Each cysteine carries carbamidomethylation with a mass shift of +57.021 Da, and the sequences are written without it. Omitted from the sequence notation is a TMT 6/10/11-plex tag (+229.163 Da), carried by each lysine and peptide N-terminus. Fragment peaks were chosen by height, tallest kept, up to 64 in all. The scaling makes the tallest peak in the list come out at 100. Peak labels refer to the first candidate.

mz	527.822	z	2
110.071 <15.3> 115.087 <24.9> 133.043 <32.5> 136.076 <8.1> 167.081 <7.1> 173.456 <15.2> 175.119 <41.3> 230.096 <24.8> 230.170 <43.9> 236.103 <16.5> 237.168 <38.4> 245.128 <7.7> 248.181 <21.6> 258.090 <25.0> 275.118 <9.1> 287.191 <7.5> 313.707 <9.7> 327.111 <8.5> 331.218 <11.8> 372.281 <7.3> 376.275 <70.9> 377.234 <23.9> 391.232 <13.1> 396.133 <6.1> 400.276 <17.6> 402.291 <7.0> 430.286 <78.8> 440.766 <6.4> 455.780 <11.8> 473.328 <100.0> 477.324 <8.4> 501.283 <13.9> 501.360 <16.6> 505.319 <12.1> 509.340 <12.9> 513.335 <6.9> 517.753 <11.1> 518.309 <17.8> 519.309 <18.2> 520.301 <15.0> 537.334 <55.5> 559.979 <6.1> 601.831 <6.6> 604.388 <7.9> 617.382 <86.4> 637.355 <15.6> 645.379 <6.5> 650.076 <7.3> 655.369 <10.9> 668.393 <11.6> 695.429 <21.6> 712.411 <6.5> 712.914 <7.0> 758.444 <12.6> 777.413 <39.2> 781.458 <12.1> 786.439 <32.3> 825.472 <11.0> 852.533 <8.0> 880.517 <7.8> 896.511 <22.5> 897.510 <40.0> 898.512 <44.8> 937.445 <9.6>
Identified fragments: [(110.071, "imm(H)"), (175.119, "y1"), (230.170, "whole tag"), (287.191, "b1"), (372.281, "a2"), (391.232, "b5^2+"), (400.276, "b2"), (440.766, "b6^2+"), (501.283, "y4-NH3"), (509.340, "a3"), (518.309, "y4"), (519.309, "prec-NH3^2+"), (537.334, "b3"), (655.369, "y5"), (781.458, "b5"), (852.533, "a6"), (880.517, "b6")]
Ranking:
#1 GLHPFVR (95%)
Cleavages seen: 5 of 6
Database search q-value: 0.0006
Protein's organism: Homo sapiens
Residues whose order the peaks leave open: P4-F5

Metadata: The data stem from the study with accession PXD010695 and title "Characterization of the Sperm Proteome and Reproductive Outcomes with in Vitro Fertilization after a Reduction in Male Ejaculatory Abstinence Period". Sample species: Homo sapiens. The sample: material: sperm from semen; clinical group: normal. Enzyme used for proteolysis: trypsin. The spectra come from Orbitrap Fusion, and fragmentation was by HCD.